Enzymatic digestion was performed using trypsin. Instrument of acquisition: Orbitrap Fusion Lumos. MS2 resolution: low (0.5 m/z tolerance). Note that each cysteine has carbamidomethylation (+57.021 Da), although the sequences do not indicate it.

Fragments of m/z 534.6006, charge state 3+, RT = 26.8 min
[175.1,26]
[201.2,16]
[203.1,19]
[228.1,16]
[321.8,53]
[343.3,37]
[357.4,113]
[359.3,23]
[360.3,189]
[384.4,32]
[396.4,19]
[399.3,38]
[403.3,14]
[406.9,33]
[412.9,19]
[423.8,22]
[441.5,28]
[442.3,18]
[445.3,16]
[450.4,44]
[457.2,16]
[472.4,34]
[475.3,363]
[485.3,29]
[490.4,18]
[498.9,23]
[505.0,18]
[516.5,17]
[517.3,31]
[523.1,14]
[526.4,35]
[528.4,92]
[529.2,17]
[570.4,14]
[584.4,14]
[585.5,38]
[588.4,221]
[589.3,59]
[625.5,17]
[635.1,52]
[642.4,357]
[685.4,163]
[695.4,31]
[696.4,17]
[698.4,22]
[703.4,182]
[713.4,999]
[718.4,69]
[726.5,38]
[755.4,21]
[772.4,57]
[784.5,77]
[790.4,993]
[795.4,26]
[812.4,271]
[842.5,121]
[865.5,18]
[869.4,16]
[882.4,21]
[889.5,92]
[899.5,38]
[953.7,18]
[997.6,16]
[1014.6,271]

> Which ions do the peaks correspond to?
y1	175.1
b5(2+)	321.8
b6(2+)	357.4
y4	360.3
b3	399.3
b7(2+)	406.9
b8(2+)	450.4
y5	475.3
b9-H2O(2+)	498.9
b4	528.4
b4 M+1	529.2
y6	588.4
y6 M+1	589.3
b5	642.4
b6-H2O	695.4
b6-H2O M+1	696.4
y7	703.4
b6	713.4
y8-H2O	772.4
y8	790.4
b7-NH3	795.4
b7	812.4
b8-NH3	882.4
y9	889.5
b8	899.5
b9	1014.6

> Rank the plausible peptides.
1. REIENAVSDIDGAGR, 0.99

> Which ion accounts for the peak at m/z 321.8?
m/z: 321.8 | Ion: b5(2+) | Description: the first 5 residues (REIEN), charge 2+